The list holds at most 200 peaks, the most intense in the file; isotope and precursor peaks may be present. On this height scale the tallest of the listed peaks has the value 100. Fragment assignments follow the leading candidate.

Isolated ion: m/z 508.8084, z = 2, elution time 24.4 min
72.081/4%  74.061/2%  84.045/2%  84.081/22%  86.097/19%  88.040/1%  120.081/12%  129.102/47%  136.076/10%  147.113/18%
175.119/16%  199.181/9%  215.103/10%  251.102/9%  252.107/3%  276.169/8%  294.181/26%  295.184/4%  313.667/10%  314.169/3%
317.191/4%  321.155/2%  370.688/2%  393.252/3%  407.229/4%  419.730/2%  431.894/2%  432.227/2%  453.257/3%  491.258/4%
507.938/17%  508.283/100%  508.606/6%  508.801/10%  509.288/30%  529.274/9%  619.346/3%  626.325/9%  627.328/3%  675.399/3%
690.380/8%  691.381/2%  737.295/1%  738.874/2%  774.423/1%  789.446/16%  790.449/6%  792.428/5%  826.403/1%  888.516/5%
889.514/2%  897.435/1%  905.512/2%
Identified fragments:
| m/z | ion |
|---|---|
| 72.081 | Imm-V |
| 74.061 | Imm-T |
| 84.045 | Imm-E-H2O |
| 84.081 | Imm-K-NH3 |
| 86.097 | Imm-L/I |
| 175.119 | y1 |
| 276.169 | y2 |
| 619.346 | y5 |
| 690.380 | y6 |
| 691.381 | y6 iso1 |
| 789.446 | y7 |
| 790.449 | y7 iso1 |
| 888.516 | y8 |
| 889.514 | y8 iso1 |
ID: KVVAITETR 0.99
Modifications: none
Mass error: -0.3 ppm
Intensity explained: 23%
Bond coverage: 6 of 8
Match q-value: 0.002
Measured neutral mass: 1015.602 Da
Looks chimeric with: AAEKAPEEAPPDAAR [z=3] - y5 529.274, y6 626.325, y8 826.403, b9 897.435

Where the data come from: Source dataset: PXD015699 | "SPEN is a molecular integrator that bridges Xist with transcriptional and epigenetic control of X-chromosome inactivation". The specimen is from Mus musculus. Sample details: material: nuclear extract; extract: GFP-trap immunoprecipitate. Proteins were subjected to digestion with trypsin. Which instrument and fragmentation? Q Exactive HF-X and HCD.